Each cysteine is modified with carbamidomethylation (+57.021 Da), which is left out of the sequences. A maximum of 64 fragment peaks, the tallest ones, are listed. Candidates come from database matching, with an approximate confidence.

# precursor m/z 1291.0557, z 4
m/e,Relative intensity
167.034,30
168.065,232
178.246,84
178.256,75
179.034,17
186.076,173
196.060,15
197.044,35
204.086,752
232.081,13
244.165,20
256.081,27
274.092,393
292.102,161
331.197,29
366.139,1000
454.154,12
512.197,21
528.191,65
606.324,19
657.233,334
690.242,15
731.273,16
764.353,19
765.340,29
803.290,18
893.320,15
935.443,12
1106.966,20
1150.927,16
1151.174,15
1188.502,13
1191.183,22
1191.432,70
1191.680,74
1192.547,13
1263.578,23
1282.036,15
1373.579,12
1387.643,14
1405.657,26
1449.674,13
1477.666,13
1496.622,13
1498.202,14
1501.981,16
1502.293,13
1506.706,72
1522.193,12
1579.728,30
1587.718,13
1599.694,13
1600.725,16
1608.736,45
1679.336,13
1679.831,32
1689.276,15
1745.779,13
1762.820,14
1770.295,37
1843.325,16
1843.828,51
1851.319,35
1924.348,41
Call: LPTQN(HexNAc4Hex5Fuc1NeuAc2)ITFQTESSVAEQEAEFQSPK isolated at M+1 (90%)
Elemental formula: C212H335N37O110; Calculated monoisotopic mass: 5159.1757 Da; Protein match: Inter-alpha-trypsin inhibitor heavy chain H4 (ITIH4, Q14624)
Fragment assignments: 244.165 (y2) | 331.197 (y3) | 606.324 (y5) | 935.443 (y8) | 1192.547 (y10) | 1263.578 (y11) | 1449.674 (y13) | 168.065 (oxonium HexNAc-2H2O) | 186.076 (oxonium HexNAc-H2O) | 204.086 (oxonium HexNAc) | 274.092 (oxonium NeuAc-H2O) | 292.102 (oxonium NeuAc) | 366.139 (oxonium HexHexNAc) | 512.197 (oxonium HexHexNAcFuc) | 528.191 (oxonium Hex2HexNAc) | 657.233 (oxonium HexHexNAcNeuAc) | 1506.706 (Y1++) | 1579.728 (Y1+Fuc++) | 1689.276 (Y3++) | 1770.295 (Y4++) | 1851.319 (Y5++)

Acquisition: Taxonomy: Homo sapiens. The sample: material: blood plasma IgG; clinical group: healthy control. Proteolytic enzyme: trypsin. Which instrument and fragmentation? Orbitrap Fusion Lumos and HCD.